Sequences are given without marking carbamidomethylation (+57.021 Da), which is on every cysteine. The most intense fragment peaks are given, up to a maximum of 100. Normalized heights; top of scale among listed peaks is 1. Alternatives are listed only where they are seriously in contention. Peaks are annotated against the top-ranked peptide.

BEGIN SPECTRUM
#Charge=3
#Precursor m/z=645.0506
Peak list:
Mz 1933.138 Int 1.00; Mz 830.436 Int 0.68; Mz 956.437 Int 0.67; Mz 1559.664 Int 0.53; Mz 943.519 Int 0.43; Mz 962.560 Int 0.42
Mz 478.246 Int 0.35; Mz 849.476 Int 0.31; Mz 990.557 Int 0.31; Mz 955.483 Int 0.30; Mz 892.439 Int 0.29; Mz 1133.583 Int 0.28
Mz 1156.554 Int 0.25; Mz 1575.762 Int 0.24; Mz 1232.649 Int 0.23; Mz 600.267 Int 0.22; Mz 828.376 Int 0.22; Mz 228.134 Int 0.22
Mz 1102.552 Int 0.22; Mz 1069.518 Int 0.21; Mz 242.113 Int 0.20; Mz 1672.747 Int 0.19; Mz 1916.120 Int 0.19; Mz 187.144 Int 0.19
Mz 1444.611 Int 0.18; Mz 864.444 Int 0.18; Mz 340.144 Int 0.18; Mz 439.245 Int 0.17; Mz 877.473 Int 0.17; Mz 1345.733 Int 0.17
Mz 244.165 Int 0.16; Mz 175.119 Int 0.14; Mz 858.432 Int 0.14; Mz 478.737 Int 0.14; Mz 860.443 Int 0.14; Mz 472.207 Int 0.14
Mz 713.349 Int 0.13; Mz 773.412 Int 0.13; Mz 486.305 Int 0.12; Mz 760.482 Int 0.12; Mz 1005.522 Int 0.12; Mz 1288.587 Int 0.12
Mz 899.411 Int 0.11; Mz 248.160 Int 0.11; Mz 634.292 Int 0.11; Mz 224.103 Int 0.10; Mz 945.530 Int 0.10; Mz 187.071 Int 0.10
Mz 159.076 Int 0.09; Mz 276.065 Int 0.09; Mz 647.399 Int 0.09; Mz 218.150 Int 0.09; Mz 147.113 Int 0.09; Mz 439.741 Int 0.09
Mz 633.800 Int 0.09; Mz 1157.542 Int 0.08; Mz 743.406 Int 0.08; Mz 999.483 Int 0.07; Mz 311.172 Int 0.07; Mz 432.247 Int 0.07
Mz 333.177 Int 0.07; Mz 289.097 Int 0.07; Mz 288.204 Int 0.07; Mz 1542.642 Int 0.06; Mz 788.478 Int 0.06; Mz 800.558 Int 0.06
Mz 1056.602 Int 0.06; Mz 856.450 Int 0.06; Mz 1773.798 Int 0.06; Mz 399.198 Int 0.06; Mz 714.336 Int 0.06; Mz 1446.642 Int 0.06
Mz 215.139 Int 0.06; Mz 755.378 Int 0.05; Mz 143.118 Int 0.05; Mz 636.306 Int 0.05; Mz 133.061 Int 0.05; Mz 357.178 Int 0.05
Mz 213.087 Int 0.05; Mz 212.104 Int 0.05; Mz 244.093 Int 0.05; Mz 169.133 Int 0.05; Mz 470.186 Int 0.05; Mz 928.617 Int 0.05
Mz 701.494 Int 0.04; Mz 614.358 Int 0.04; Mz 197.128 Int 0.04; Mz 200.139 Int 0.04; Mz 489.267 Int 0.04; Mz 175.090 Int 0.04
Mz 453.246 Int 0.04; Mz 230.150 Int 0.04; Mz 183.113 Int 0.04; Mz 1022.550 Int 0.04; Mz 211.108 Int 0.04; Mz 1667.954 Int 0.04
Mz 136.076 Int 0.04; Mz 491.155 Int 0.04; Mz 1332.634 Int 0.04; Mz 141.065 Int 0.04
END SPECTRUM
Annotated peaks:
147.11,y1
248.16,y2
701.49,y6
800.56,y7
928.62,y8
244.09,b2
755.38,b6
892.44,b7
1005.52,b8
1133.58,b9
1232.65,b10
1345.73,b11
230.15,y2-H2O
864.44,a7
1933.14,p
Candidate: DQQNRLHLQVIVKITK, 90%
Modifications: none
Elemental formula: C85H149N27O24
Error: +1.6 ppm
Share of listed intensity explained: 19%
Bonds covered: 9 of 15
From protein: Vitellogenin (NEMVEDRAFT_v1g205229, A7S177)
Location: 1365-1380
Measured neutral mass: 1932.130 Da
Order not fixed by the main ion series: D1-Q2, Q3-L6, V12-I14

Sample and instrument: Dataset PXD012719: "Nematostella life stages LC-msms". The specimen is from Nematostella vectensis. The enzyme used for digestion was trypsin. Data acquired on Q Exactive. The software merged each recognised isotope cluster into one peak at charge 1.